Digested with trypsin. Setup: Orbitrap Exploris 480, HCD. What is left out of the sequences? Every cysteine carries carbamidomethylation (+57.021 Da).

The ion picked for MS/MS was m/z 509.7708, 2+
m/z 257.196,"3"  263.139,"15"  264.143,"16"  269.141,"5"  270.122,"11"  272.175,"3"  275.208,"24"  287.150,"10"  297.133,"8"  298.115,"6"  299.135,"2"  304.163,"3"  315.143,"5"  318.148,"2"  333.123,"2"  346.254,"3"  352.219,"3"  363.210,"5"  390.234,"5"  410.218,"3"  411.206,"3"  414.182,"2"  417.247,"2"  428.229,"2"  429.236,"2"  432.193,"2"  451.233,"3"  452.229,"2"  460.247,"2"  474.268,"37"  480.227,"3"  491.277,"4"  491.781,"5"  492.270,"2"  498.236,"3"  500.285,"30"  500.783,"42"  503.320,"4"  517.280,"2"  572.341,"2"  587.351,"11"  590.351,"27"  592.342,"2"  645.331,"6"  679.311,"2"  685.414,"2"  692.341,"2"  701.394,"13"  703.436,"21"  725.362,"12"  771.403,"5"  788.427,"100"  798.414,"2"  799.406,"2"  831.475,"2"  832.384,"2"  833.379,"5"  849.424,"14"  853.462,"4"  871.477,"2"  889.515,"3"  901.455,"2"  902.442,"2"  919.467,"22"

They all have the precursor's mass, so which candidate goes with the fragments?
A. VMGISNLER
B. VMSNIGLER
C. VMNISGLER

Answer: B
Counting the matched b and y ions gives 4 for A, 9 for B and 5 for C.

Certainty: almost certain, 99%
What each peak is:
- y2, 304.163
- b3, 318.148
- internal MSN, 333.123
- b4-H2O, 414.182
- y3, 417.247
- b4, 432.193
- y8-H2O 2+, 451.233
- y4, 474.268
- y5, 587.351
- y6, 701.394
- y7-NH3, 771.403
- y7, 788.427
- y8-H2O, 901.455
- y8-NH3, 902.442
- y8, 919.467